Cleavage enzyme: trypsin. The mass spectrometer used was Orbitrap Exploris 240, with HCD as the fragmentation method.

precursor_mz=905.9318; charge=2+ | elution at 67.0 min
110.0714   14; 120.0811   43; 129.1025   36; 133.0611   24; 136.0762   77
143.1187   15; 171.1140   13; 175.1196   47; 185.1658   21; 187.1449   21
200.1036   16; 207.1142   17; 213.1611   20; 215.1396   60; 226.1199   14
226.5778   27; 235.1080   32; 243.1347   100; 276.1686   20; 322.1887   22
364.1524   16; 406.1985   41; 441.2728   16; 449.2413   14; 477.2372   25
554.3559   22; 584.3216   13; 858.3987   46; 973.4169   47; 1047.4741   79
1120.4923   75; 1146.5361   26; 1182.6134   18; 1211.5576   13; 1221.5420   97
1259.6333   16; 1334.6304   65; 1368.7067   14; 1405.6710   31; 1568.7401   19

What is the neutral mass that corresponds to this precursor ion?
Take the m/z, subtract 1.00728, multiply what remains by 2, and you get 1809.849 Da.

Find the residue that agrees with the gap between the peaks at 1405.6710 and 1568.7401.
Gap: 163.0691 | Match: tyrosine (Y) | Residue mass: 163.0633

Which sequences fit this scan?
LEYALTFDNC[Carbamidomethyl]YVFR, 0.99

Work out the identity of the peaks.
120.08 → imm. F
136.08 → imm. Y
175.12 → y1
207.11 → int. YA-CO
215.14 → a2
235.11 → int. YA
243.13 → b2
322.19 → y2
364.15 → int. EYA
406.20 → b3
449.24 → a4
477.24 → b4
584.32 → y4
858.40 → y6
973.42 → y7
1120.49 → y8
1221.54 → y9
1334.63 → y10
1405.67 → y11
1568.74 → y12

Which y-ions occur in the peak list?
y1, y2, y4, y6, y7, y8, y9, y10, y11 and y12.

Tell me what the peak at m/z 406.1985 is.
Peak m/z 406.1985 -> b3: the first 3 residues (LEY), charge 1+.